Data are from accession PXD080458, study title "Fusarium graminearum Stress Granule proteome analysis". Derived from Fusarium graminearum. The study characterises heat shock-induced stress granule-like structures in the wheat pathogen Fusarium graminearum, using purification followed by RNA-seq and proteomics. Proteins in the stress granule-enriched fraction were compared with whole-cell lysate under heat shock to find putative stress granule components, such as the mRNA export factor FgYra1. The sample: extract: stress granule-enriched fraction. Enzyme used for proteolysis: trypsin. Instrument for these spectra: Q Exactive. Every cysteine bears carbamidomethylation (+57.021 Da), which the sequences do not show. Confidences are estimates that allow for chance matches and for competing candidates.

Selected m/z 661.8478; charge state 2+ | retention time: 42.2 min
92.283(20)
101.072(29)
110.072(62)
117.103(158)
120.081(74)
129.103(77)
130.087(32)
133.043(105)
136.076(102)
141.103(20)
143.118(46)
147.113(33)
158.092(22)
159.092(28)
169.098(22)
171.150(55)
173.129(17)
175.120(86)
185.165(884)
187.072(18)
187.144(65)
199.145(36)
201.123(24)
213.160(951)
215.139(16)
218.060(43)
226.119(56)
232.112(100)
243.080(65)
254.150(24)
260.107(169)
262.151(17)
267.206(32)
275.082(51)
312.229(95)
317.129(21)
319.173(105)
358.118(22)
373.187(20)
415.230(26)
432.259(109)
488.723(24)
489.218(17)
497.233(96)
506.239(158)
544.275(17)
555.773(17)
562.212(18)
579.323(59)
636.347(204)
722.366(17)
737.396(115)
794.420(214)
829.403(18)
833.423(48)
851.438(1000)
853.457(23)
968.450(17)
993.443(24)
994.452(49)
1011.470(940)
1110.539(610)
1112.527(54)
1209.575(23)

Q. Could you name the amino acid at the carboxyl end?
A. Arginine, R.

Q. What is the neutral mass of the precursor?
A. From (m/z − 1.00728) × 2 we get 1321.681 Da.

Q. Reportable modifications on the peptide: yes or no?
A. No modification to report.

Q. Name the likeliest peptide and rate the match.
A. LVVCGGTGFLGSR
P(correct): 99%

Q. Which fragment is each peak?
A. 851.438 y9+; 213.160 b2+; 1011.470 y10+; 185.165 a2+; 1110.539 y11+; 794.420 y8+; 636.347 y6+; 260.107 internal VC; 506.239 y10++; 737.396 y7+; 432.259 y4+; 319.173 y3+; 133.043 immonium C(cam); 232.112 internal VC-CO; 497.233 y10-H2O++; 312.229 b3+; 175.120 y1+; 120.081 immonium F; 579.323 y5+; 171.150 internal VV-CO; 275.082 internal CGG; 994.452 y10-NH3+; 833.423 y9-H2O+; 218.060 internal CG; 199.145 internal VV; 415.230 y4-NH3+; 158.092 y1-NH3+; 317.129 internal VCG; 555.773 y11++; 262.151 y2+

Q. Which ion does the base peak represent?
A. What appears at m/z 851.438 is y9+, namely the last 9 residues (GGTGFLGSR), charge 1+.

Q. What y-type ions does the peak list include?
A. y1, y2, y3, y4, y5, y6, y7, y8, y9, y10 and y11.

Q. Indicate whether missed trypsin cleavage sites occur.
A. No site was missed.

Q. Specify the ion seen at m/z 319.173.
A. At m/z 319.173 the ion is y3+, which denotes the last 3 residues (GSR), charge 1+.